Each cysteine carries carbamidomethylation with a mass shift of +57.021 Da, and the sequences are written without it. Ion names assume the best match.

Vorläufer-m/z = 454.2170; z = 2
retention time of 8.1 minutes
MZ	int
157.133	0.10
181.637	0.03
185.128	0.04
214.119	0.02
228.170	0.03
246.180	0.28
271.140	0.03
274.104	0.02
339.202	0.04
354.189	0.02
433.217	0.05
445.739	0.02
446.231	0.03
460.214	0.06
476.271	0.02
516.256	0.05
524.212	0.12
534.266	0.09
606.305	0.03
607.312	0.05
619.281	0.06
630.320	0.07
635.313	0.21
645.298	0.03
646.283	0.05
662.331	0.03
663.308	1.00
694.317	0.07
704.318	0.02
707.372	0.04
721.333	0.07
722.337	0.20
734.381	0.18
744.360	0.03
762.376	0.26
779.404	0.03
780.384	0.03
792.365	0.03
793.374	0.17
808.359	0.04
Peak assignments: 524.212 [y4], 694.317 [y6 +GI], 808.359 [y7 +N], 214.119 [b2 +VN], 271.140 [b3 +G], 460.214 [y4-CH4SO], 619.281 [y5-H2O], 630.320 [y6-CH4SO], 744.360 [y7-CH4SO]
Likeliest peptide: VNGISM(ox)DR, 0.90
Calculated monoisotopic mass: 906.4229 Da | Bond coverage: 4 of 7 | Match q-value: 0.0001 | From protein: Probable ATP-dependent permease (ADP1, P25371) | Residues: 451-458 | Species: Saccharomyces cerevisiae | Observed mass: 906.419 Da | Stretches of unproven order: S5-R8
Likely also present: RFETEVK, charge 2, m/z 454.74; its peaks: 246.180 [y2], 433.217 [b3], 476.271 [y4], 534.266 [b4], 663.308 [b5], 762.376 [b6]

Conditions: Taxon: Saccharomyces cerevisiae. Sample details: strain: BY4741; material: isolated vacuoles; genotype: vps35 deletion; time: stationary phase. enzyme=trypsin. Instrument = Orbitrap Eclipse; fragmentation = HCD.